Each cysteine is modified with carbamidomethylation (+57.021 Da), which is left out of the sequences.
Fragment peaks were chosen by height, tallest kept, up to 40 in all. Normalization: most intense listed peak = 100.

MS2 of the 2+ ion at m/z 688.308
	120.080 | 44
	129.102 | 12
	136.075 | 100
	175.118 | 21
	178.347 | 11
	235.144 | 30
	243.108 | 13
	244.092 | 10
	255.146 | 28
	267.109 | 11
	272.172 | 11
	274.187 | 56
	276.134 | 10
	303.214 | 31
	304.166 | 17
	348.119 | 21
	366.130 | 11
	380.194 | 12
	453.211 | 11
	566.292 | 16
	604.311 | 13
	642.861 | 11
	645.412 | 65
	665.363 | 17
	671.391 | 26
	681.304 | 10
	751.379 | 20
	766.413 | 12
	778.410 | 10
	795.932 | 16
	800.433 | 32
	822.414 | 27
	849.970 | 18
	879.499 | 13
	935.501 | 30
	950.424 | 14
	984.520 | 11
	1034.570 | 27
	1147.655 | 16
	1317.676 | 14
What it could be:
1) HEIWDWTFQN 0.90
Modifications: none; Cleavages seen: 3 of 9; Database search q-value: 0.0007; Protein's organism: Arabidopsis thaliana; Neutral mass: 1374.601 Da
Fragment annotation: 120.080 = immonium F, 950.424 = b7-H2O, 243.108 = y2-H2O, 380.194 = b3, 267.109 = b2, 244.092 = y2-NH3, 681.304 = b5
Looks chimeric with: DSYVSVEHLVLAFADDKR, charge 3, m/z 688.69; its peaks: 175.118 = y1, 303.214 = y2, 366.130 = b3, 822.414 = y7, 1034.570 = y9, 1147.655 = y10

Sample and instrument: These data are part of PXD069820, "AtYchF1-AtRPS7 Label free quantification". Sample organism: Arabidopsis thaliana. Recorded for this sample: material: whole seedlings; time: 11 days old. The proteins underwent trypsin digestion. Tandem mass spectra were obtained on Orbitrap Fusion Lumos by means of HCD fragmentation.